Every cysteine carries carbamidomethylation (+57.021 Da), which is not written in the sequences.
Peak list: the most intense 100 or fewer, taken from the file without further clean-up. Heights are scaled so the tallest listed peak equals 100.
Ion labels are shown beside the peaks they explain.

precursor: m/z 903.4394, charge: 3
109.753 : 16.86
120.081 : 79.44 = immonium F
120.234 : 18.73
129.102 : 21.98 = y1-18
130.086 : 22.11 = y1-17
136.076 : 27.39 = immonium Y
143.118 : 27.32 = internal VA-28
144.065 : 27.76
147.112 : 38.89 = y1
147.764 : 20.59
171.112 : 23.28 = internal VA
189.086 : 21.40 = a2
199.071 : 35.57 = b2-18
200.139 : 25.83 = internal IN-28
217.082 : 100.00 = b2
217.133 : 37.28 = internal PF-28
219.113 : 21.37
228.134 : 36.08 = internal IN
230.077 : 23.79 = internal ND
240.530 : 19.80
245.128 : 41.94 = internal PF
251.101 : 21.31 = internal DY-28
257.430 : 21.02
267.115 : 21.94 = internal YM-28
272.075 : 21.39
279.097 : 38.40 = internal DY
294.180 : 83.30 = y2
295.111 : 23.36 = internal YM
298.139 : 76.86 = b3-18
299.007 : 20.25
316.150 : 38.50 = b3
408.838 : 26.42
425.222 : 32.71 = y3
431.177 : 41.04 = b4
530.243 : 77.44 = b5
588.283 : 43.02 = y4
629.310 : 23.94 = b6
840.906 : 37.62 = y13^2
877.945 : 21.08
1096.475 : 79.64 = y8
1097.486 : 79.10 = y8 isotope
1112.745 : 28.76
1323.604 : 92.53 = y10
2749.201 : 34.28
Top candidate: DTVDVVAVNDPFINIDYMVYMFK
ID confidence: 99%
PTMs: none
Molecular formula: C125H186N26O37S2
Theoretical neutral mass: 2707.2914 Da
Precursor mass error: +1.8 ppm
Bond coverage: 12 of 22
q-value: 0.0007
Measured neutral mass: 2707.296 Da

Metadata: Material from Brugia malayi was analysed. Sample conditions: material: whole worms; time: adult female; treatment: PNGase F deglycosylation in 18O water; extract: total tryptic peptides (no enrichment). Proteins were subjected to digestion with trypsin. Acquisition details: instrument Q Exactive, fragmentation HCD.